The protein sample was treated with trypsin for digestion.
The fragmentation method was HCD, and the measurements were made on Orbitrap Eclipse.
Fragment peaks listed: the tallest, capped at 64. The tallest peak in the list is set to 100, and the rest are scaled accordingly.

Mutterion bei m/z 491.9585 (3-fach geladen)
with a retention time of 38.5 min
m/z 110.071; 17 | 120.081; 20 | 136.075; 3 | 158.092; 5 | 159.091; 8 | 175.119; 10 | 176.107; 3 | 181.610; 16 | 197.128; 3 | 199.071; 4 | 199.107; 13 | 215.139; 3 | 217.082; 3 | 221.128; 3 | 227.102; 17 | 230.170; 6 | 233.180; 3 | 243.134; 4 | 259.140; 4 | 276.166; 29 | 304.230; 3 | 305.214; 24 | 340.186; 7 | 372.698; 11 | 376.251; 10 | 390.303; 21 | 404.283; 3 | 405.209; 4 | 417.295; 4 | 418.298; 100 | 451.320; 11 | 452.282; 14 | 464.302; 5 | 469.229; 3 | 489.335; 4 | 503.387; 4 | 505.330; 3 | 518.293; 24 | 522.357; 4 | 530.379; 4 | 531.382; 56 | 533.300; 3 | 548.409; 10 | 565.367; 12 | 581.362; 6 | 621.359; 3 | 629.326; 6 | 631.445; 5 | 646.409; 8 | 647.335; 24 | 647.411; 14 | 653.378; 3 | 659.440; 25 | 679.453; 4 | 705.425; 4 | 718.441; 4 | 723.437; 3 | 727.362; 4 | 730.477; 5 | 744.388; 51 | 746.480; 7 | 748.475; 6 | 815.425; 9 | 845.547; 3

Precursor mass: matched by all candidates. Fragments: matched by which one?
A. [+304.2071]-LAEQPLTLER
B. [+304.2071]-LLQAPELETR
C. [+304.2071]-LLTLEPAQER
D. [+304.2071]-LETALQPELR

Answer B: [+304.2071]-LLQAPELETR. The matched b and y ions number 4 for A, 12 for B, 3 for C and 2 for D.

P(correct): 0.99
Interpreted peaks: 158.092 = y1-NH3; 175.119 = y1; 199.107 = int. PE-CO; 215.139 = int. EL-CO; 227.102 = int. PE; 243.134 = int. EL; 259.140 = y2-NH3; 276.166 = y2; 305.214 = cleaved tag; 340.186 = int. PEL; 372.698 = y6²⁺; 390.303 = a1; 405.209 = y3; 418.298 = b1; 469.229 = int. PELE; 503.387 = a2; 518.293 = y4; 531.382 = b2; 629.326 = y5-H2O; 631.445 = a3; 647.335 = y5; 659.440 = b3; 727.362 = y6-NH3; 730.477 = b4; 744.388 = y6; 815.425 = y7